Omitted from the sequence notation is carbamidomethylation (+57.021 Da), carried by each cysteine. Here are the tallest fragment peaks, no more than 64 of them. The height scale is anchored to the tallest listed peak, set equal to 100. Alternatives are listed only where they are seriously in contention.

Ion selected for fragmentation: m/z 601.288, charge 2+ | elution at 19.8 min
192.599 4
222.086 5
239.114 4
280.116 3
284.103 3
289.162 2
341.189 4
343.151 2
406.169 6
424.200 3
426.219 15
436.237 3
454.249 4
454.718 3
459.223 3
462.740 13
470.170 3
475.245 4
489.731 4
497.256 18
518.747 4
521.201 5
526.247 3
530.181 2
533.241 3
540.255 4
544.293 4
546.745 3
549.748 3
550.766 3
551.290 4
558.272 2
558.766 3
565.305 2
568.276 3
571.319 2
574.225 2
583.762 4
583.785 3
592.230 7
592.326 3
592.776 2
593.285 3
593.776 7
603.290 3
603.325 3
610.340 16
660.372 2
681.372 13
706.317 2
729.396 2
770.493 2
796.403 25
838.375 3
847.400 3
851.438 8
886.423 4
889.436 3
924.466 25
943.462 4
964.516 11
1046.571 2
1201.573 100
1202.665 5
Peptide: SW[Trp->Kynurenin]QDALAHGGR - 90%
Mods: oxidation to kynurenine on W2 | Elemental formula: C50H76N18O17 | Calculated mass: 1200.5636 Da | Matched intensity: 60% | Bond coverage: 7 of 10 | Organism: Caulobacter vibrioides | Order not fixed by the main ion series: S1-W2, G9-R11
Fragment assignments:
m/z 289.162: y3
m/z 426.219: y4
m/z 497.256: y5
m/z 610.340: y6
m/z 681.372: y7
m/z 341.189: y7^2
m/z 796.403: y8
m/z 924.466: y9
m/z 462.740: y9^2
m/z 406.169: b3
m/z 521.201: b4
m/z 592.230: b5
m/z 574.225: b5-H2O
m/z 592.776: precursor-NH3^2
m/z 1201.573: precursor

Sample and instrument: The sample was obtained from Caulobacter vibrioides NA1000. Sample details: strain: NA1000; medium: PYE. Proteins were subjected to digestion with trypsin. Instrument | timsTOF Pro.